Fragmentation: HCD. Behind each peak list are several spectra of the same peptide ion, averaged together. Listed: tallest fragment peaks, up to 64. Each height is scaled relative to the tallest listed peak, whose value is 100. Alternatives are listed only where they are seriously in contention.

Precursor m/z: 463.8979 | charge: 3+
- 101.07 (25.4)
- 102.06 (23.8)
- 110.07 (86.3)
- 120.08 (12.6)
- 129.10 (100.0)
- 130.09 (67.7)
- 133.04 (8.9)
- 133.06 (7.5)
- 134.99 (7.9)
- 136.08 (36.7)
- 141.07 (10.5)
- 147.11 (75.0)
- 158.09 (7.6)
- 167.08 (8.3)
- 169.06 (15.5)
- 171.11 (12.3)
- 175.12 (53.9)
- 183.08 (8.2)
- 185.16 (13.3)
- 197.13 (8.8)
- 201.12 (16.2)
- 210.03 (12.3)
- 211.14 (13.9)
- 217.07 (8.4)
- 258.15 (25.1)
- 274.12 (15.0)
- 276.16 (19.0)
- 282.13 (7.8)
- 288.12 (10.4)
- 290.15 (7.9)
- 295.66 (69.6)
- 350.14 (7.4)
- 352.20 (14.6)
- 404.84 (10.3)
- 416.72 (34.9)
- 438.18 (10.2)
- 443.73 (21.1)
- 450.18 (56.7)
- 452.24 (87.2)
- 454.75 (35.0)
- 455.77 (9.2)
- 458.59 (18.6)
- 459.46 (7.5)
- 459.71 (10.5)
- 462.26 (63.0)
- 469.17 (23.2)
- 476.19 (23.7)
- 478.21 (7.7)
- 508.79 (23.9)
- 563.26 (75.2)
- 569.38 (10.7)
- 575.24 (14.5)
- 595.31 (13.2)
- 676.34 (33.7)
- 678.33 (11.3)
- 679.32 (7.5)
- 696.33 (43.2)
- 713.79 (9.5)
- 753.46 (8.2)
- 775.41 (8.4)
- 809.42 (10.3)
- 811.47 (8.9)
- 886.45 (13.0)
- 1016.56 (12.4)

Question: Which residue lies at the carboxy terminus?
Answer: Arginine, i.e. R.

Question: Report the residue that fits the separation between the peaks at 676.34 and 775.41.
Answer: Gap of 99.07 observed, consistent with residue mass 99.07 for valine (V).

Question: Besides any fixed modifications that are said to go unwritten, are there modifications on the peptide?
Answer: Yes. Modification entry: carbamidomethylation on C10.

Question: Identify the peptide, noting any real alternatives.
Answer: EGGNEKVILC[Carbamidomethyl]DR (prob. 0.99)

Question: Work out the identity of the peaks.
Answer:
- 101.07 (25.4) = unknown
- 102.06 (23.8) = a1+
- 110.07 (86.3) = unknown
- 120.08 (12.6) = unknown
- 129.10 (100.0) = unknown
- 130.09 (67.7) = unknown
- 133.04 (8.9) = C(cam) immonium
- 133.06 (7.5) = unknown
- 134.99 (7.9) = unknown
- 136.08 (36.7) = unknown
- 141.07 (10.5) = unknown
- 147.11 (75.0) = unknown
- 158.09 (7.6) = y1-NH3+
- 167.08 (8.3) = unknown
- 169.06 (15.5) = b2-H2O+
- 171.11 (12.3) = unknown
- 175.12 (53.9) = y1+
- 183.08 (8.2) = unknown
- 185.16 (13.3) = unknown
- 197.13 (8.8) = unknown
- 201.12 (16.2) = unknown
- 210.03 (12.3) = unknown
- 211.14 (13.9) = unknown
- 217.07 (8.4) = unknown
- 258.15 (25.1) = unknown
- 274.12 (15.0) = unknown
- 276.16 (19.0) = unknown
- 282.13 (7.8) = y4++
- 288.12 (10.4) = unknown
- 290.15 (7.9) = y2+
- 295.66 (69.6) = unknown
- 350.14 (7.4) = unknown
- 352.20 (14.6) = unknown
- 404.84 (10.3) = unknown
- 416.72 (34.9) = unknown
- 438.18 (10.2) = unknown
- 443.73 (21.1) = unknown
- 450.18 (56.7) = y3+
- 452.24 (87.2) = unknown
- 454.75 (35.0) = unknown
- 455.77 (9.2) = unknown
- 458.59 (18.6) = unknown
- 459.46 (7.5) = unknown
- 459.71 (10.5) = unknown
- 462.26 (63.0) = unknown
- 469.17 (23.2) = b5-H2O+
- 476.19 (23.7) = unknown
- 478.21 (7.7) = unknown
- 508.79 (23.9) = unknown
- 563.26 (75.2) = y4+
- 569.38 (10.7) = unknown
- 575.24 (14.5) = unknown
- 595.31 (13.2) = unknown
- 676.34 (33.7) = y5+
- 678.33 (11.3) = unknown
- 679.32 (7.5) = unknown
- 696.33 (43.2) = b7-H2O+
- 713.79 (9.5) = unknown
- 753.46 (8.2) = unknown
- 775.41 (8.4) = y6+
- 809.42 (10.3) = b8-H2O+
- 811.47 (8.9) = unknown
- 886.45 (13.0) = unknown
- 1016.56 (12.4) = unknown

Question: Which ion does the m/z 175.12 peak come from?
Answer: Ion y1+ is the peak at m/z 175.12: the last residue (R), charge 1+.

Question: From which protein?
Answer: 2-dehydro-3-deoxyphosphooctonate aldolase (kdsA, P0A715), residues 157 to 168.

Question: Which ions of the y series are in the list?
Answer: y1, y2, y3, y4, y5 and y6.